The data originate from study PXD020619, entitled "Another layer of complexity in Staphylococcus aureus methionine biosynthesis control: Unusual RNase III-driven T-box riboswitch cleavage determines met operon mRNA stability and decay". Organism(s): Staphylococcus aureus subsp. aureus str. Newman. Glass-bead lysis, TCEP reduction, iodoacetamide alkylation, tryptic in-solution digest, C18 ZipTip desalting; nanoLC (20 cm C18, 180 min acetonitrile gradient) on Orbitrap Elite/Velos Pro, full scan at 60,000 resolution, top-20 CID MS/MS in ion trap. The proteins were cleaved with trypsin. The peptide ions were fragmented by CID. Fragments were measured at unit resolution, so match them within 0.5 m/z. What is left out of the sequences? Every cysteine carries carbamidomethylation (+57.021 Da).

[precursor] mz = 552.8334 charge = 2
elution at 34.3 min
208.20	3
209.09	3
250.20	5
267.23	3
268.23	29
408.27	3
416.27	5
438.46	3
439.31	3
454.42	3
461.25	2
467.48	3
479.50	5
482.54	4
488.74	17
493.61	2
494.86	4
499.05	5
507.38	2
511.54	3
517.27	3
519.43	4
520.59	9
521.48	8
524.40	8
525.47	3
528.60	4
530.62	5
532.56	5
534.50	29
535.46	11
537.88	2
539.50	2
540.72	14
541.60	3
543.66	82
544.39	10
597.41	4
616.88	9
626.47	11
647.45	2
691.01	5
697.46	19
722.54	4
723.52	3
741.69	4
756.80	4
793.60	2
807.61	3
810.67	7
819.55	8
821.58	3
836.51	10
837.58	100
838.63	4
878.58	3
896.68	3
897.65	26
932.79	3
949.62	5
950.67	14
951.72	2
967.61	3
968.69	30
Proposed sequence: K(+8)ASIASGVDIK(+8)
Chance of being right: 99%
Modified residues: a heavy SILAC label on K1 and a heavy SILAC label on K11
Error: +0.1 ppm
Matched intensity: 59%
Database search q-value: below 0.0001
Species: Staphylococcus aureus
Order taken from the database: none
Matched peaks:
b2	208.20
a3	267.23
y2	268.23
b5	479.50
y4	482.54
y5	539.50
parent-H2O 2+	543.66
y6	626.47
y7	697.46
b8	722.54
y8-NH3	793.60
y8	810.67
b9-H2O	819.55
b9	837.58
b9 13C	838.63
y9	897.65
b10	950.67
y10	968.69